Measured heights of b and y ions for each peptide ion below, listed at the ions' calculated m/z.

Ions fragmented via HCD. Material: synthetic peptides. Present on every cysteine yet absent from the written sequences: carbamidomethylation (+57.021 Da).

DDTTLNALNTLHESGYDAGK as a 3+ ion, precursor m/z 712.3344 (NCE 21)
```text
{147.113, 2} = y1
{204.134, 2} = y2
{231.061, 20} = b2
{275.171, 5} = y3
{332.109, 16} = b3
{390.198, 1} = y4
{433.157, 10} = b4
{482.212, 4} = y9++
{538.754, 2} = y10++
{546.241, 10} = b5
{589.278, 5} = y11++
{646.299, 17} = y12++
{660.284, 3} = b6
{697.315, 3} = y7
{702.841, 31} = y13++
{731.321, 4} = b7
{738.360, 31} = y14++
{795.381, 100} = y15++
{826.358, 2} = y8
{844.405, 3} = b8
{851.923, 53} = y16++
{902.447, 31} = y17++
{952.971, 16} = y18++
{963.417, 2} = y9
{1177.548, 1} = y11
```

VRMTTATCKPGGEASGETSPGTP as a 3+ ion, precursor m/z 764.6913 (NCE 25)
```text
{116.071, 59} = y1
{217.118, 8} = y2
{256.177, 1} = b2
{274.140, 2} = y3
{371.193, 23} = y4
{387.217, 1} = b3
{458.225, 2} = y5
{488.265, 3} = b4
{525.265, 1} = b9++
{589.313, 3} = b5
{660.350, 8} = b6
{695.334, 2} = b13++
{730.853, 5} = b14++
{761.397, 7} = b7
{774.369, 5} = b15++
{802.880, 4} = b16++
{867.401, 15} = b17++
{903.405, 1} = y10
{917.925, 19} = b18++
{921.428, 12} = b8
{953.428, 18} = y20++
{961.441, 100} = b19++
{1009.967, 1} = b20++
{1038.478, 22} = b21++
{1049.523, 10} = b9
{1089.002, 51} = b22++
{1203.597, 1} = b11
{1389.661, 1} = b13
```

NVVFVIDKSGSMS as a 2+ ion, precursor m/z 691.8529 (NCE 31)
```text
{106.050, 2} = y1
{214.119, 100} = b2
{237.090, 6} = y2
{313.187, 71} = b3
{460.255, 22} = b4
{468.176, 2} = y5
{559.324, 9} = b5
{596.271, 16} = y6
{672.408, 3} = b6
{711.298, 32} = y7
{824.382, 43} = y8
{923.450, 29} = y9
{1070.519, 41} = y10
{1169.587, 21} = y11
```

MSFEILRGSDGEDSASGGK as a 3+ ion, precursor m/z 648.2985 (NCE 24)
```text
{147.113, 3} = y1
{204.134, 1} = y2
{219.080, 23} = b2
{261.156, 2} = y3
{348.188, 2} = y4
{366.148, 3} = b3
{419.225, 2} = y5
{439.234, 3} = b7++
{461.691, 1} = y10++
{495.191, 7} = b4
{506.257, 6} = y6
{511.260, 2} = b9++
{533.718, 1} = y12++
{568.774, 2} = b10++
{608.275, 3} = b5
{611.768, 13} = y13++
{621.284, 7} = y7
{661.806, 1} = b12++
{668.310, 32} = y14++
{719.319, 1} = b13++
{724.852, 41} = y15++
{750.326, 1} = y8
{789.374, 50} = y16++
{807.348, 6} = y9
{862.908, 93} = y17++
{877.460, 1} = b7
{906.424, 100} = y18++
{922.375, 3} = y10
{934.482, 1} = b8
{1021.514, 1} = b9
{1066.428, 4} = y12
{1193.562, 1} = b11
```

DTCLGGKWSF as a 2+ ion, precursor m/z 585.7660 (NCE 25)
```text
{166.086, 39} = y1
{217.082, 14} = b2
{253.118, 24} = y2
{377.113, 41} = b3
{439.198, 7} = y3
{459.711, 2} = b8++
{477.729, 50} = y8++
{490.197, 11} = b4
{503.227, 5} = b9++
{547.218, 5} = b5
{567.293, 6} = y4
{604.240, 4} = b6
{624.314, 16} = y5
{681.336, 100} = y6
{732.334, 6} = b7
{794.420, 39} = y7
{918.414, 15} = b8
{954.450, 18} = y8
{1005.446, 17} = b9
```

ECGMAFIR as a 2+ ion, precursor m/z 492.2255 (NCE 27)
```text
{175.119, 14} = y1
{288.203, 16} = y2
{290.081, 9} = b2
{319.178, 1} = y5++
{347.102, 3} = b3
{347.689, 1} = y6++
{427.704, 10} = y7++
{435.271, 37} = y3
{506.309, 72} = y4
{637.349, 15} = y5
{694.370, 100} = y6
{854.401, 4} = y7
```

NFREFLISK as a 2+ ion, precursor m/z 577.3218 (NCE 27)
```text
{147.113, 24} = y1
{234.145, 82} = y2
{262.119, 1} = b2
{347.229, 13} = y3
{347.669, 4} = b5++
{404.211, 5} = b6++
{418.220, 1} = b3
{446.766, 4} = y7++
{460.313, 5} = y4
{460.753, 3} = b7++
{504.269, 3} = b8++
{520.300, 2} = y8++
{547.262, 3} = b4
{607.381, 3} = y5
{694.331, 12} = b5
{736.424, 1} = y6
{807.415, 61} = b6
{920.499, 100} = b7
{1007.531, 29} = b8
```

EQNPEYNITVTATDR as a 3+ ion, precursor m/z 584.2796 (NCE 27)
```text
{175.119, 22} = y1
{258.108, 13} = b2
{372.151, 10} = b3
{462.231, 24} = y4
{563.278, 100} = y5
{662.347, 55} = y6
{690.344, 15} = y12++
{761.310, 17} = b6
{763.394, 58} = y7
{875.353, 27} = b7
{988.437, 12} = b8
```

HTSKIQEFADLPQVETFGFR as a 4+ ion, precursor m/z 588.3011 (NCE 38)
```text
{175.119, 23} = y1
{239.114, 21} = b2
{263.642, 5} = y4++
{284.166, 1} = b5++
{322.187, 4} = y2
{348.195, 2} = b6++
{379.209, 35} = y3
{412.717, 6} = b7++
{454.241, 6} = b4
{486.251, 8} = b8++
{499.256, 3} = b13+++
{521.769, 16} = b9++
{526.277, 36} = y4
{540.777, 5} = y9++
{567.325, 7} = b5
{579.283, 100} = b10++
{627.325, 79} = y5
{635.825, 32} = b11++
{684.351, 2} = b12++
{695.383, 7} = b6
{748.381, 4} = b13++
{756.367, 72} = y6
{824.426, 7} = b7
{855.436, 53} = y7
{983.495, 10} = y8
{1080.547, 2} = y9
{1157.559, 11} = b10
{1270.643, 8} = b11
```

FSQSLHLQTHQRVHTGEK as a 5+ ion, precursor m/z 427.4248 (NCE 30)
```text
{147.113, 53} = y1
{235.108, 6} = b2
{276.155, 6} = y2
{276.156, 6} = y7+++
{333.177, 14} = y3
{434.225, 15} = y4
{450.198, 7} = b4
{471.246, 46} = b8++
{477.759, 9} = y8++
{478.592, 10} = y12+++
{524.278, 100} = y13+++
{546.289, 22} = y9++
{561.973, 14} = y14+++
{571.283, 12} = y5
{590.983, 55} = y15+++
{596.813, 28} = y10++
{660.842, 24} = y11++
{717.384, 40} = y12++
{785.914, 27} = y13++
{826.453, 8} = y7
```

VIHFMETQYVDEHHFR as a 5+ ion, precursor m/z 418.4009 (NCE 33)
```text
{175.119, 36} = y1
{213.160, 6} = b2
{230.127, 12} = y3++
{298.656, 62} = y4++
{322.187, 57} = y2
{350.219, 45} = b3
{363.178, 24} = y5++
{368.174, 7} = y8+++
{379.189, 5} = b6++
{420.691, 91} = y6++
{429.713, 7} = b7++
{459.246, 100} = y3
{470.225, 48} = y7++
{497.287, 30} = b4
{551.757, 11} = y8++
{596.305, 34} = y4
{628.328, 16} = b5
{725.348, 12} = y5
{757.370, 32} = b6
{840.375, 39} = y6
{858.418, 5} = b7
{939.443, 3} = y7
{986.476, 3} = b8
```